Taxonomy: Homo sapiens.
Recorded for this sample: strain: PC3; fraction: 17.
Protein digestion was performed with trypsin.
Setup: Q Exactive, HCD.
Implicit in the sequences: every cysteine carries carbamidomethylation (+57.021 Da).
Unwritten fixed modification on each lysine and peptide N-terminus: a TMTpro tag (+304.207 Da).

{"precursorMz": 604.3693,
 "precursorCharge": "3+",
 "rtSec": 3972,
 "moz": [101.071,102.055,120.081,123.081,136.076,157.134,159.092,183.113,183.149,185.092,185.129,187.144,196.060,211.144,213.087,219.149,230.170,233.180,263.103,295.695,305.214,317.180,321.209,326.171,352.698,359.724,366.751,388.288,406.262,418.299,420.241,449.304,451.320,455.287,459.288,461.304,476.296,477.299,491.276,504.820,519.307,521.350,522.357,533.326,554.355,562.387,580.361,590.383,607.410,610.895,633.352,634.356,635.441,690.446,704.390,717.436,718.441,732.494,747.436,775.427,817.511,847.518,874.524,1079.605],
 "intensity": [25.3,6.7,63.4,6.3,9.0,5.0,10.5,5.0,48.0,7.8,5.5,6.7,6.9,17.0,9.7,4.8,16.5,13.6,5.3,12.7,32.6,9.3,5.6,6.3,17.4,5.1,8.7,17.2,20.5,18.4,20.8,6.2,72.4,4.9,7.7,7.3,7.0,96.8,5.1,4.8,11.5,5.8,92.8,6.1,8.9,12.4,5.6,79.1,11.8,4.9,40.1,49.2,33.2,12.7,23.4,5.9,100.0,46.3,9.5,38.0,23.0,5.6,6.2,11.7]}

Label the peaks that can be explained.
101.071 immonium Q | 120.081 immonium F | 157.134 int AL-CO | 183.149 int PL-CO | 185.092 int DP-CO | 185.129 int AL | 211.144 int PL | 213.087 int DP | 263.103 int FD | 305.214 intact tag | 326.171 int DPL | 366.751 y4++ | 406.262 b1+ | 449.304 a2+ | 451.320 y1+ | 459.288 b2-H2O+ | 477.299 b2+ | 522.357 y2+ | 562.387 a3+ | 590.383 b3+ | 635.441 y3+ | 690.446 a4+ | 718.441 b4+ | 732.494 y4+ | 817.511 b5+ | 847.518 y5+ | 1079.605 b7+

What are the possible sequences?
TALQVFDPLAK (confident, 99%)

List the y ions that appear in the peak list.
y1, y2, y3, y4 and y5.